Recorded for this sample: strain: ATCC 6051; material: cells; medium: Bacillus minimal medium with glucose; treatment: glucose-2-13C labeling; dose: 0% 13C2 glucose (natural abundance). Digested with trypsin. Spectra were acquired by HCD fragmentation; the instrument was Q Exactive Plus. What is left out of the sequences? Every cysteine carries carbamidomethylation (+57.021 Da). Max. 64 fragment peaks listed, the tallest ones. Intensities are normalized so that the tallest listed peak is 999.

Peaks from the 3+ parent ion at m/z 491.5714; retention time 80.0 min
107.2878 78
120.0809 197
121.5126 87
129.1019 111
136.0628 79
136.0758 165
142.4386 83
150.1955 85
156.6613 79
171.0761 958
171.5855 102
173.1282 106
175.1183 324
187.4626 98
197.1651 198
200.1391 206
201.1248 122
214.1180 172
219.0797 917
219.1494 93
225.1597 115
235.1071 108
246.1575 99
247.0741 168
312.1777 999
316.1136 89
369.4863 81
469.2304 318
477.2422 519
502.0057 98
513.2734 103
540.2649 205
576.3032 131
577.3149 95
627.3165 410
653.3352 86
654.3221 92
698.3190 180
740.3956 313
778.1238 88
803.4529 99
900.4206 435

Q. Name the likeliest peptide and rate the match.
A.
- DMVNLCLSLDHR (firm)

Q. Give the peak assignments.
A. 175.12 -> y1 | 312.18 -> y2 | 627.32 -> y5 | 740.40 -> y6 | 900.42 -> y7 | 247.07 -> b2 | 219.08 -> a2